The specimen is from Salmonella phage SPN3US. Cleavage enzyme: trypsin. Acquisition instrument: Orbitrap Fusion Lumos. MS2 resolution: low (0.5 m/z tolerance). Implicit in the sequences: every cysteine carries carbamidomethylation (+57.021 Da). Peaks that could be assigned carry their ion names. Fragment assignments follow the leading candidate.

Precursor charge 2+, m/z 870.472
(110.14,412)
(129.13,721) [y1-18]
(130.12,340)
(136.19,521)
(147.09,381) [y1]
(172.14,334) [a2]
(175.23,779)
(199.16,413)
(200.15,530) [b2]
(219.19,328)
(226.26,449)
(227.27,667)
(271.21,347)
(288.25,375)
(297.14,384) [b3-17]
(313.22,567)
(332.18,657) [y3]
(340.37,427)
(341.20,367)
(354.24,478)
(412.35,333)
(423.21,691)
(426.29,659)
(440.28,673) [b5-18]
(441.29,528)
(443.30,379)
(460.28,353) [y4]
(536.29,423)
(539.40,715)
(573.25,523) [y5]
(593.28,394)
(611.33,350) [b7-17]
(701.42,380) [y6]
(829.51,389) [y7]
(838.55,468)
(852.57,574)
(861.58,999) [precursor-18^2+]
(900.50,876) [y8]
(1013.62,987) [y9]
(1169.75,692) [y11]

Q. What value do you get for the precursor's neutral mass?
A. 1738.929 Da, calculated as (m/z − 1.00728) × 2.

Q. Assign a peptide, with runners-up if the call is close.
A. QANGSLGVLAQQLQNAK
Probability: 0.99

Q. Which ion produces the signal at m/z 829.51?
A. That's y7 at m/z 829.51, in other words the last 7 residues (QQLQNAK), charge 1+.